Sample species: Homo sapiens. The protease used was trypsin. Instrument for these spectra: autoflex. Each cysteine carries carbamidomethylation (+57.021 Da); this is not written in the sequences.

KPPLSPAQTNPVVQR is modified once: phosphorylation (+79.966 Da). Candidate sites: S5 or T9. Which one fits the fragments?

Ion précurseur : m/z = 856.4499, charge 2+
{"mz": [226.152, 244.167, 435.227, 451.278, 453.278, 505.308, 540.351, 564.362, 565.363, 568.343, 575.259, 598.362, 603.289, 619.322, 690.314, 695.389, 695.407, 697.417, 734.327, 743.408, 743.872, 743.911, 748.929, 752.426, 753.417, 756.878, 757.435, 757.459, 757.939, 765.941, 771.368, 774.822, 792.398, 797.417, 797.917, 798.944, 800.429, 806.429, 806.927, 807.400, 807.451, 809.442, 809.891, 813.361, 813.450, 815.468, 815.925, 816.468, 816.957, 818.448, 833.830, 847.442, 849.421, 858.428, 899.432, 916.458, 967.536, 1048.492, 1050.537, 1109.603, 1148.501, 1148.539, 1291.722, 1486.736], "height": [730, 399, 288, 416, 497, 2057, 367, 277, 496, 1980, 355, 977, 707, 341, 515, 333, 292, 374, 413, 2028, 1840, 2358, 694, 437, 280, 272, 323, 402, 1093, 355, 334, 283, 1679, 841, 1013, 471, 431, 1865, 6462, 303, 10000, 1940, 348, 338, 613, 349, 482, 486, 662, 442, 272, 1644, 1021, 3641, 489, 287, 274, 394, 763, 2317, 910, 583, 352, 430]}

With the modification at S5, the peptide reads KPPLS[Phospho]PAQTNPVVQR. The modification must be on S5, not on T9, to fit b5 at 603.289, y7 at 813.450 and y10 at 1109.603.

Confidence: high
Assignments:
226.152	b2
505.308	b5-H3PO4
598.362	y5
603.289	b5
695.389	y6-NH3
743.408	y14-H3PO4++
743.872	y13++
743.911	y14-H3PO4++ M+1
771.368	b7
792.398	y14++
807.451	precursor-H3PO4++
813.450	y7
847.442	precursor-H2O++
899.432	b8
1109.603	y10
1291.722	y12-H3PO4
1486.736	y13